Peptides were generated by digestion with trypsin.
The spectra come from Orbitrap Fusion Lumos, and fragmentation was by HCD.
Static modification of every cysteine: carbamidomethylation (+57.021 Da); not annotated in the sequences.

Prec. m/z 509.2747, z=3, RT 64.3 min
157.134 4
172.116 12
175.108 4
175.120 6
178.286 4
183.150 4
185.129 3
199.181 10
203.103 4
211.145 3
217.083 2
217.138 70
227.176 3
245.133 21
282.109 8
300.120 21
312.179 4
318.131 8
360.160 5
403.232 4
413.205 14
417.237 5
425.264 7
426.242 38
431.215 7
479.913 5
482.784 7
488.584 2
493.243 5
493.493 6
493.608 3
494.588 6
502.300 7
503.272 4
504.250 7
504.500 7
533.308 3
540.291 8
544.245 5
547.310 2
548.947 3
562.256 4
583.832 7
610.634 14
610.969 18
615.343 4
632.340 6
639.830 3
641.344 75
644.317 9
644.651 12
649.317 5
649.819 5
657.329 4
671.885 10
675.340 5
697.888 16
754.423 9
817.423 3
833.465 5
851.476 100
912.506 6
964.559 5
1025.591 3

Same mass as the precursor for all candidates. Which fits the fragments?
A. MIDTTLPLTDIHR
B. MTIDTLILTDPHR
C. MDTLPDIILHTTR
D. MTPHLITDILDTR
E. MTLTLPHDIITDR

The answer is MIDTTLPLTDIHR, option A. The b and y ion matches total 17 for A, 10 for B, 3 for C, 2 for D and 3 for E.

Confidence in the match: almost certain, 99%
Ion assignments: {"175.120": "y1", "312.179": "y2", "425.264": "y3", "540.291": "y4", "641.344": "y5", "754.423": "y6", "851.476": "y7", "426.242": "y7^2", "964.559": "y8", "482.784": "y8^2", "533.308": "y9^2", "583.832": "y10^2", "697.888": "y12^2", "245.133": "b2", "360.160": "b3", "562.256": "b5", "675.340": "b6", "833.465": "y7-H2O", "417.237": "y7-H2O^2", "632.340": "y11-H2O^2", "544.245": "b5-H2O", "657.329": "b6-H2O", "217.138": "a2", "503.272": "p-H2O^3", "175.108": "int. TT-CO", "183.150": "int. LP-CO", "203.103": "int. TT", "211.145": "int. LP", "217.083": "int. DT", "300.120": "int. DTT-H2O", "318.131": "int. DTT", "431.215": "int. IDTT"}
Apparently also in the isolation window: ALLLKEDEIVIDR/3 at m/z 509.63, with b2 185.129, y3 403.232, y4 502.300, b8 912.506, b9 1025.591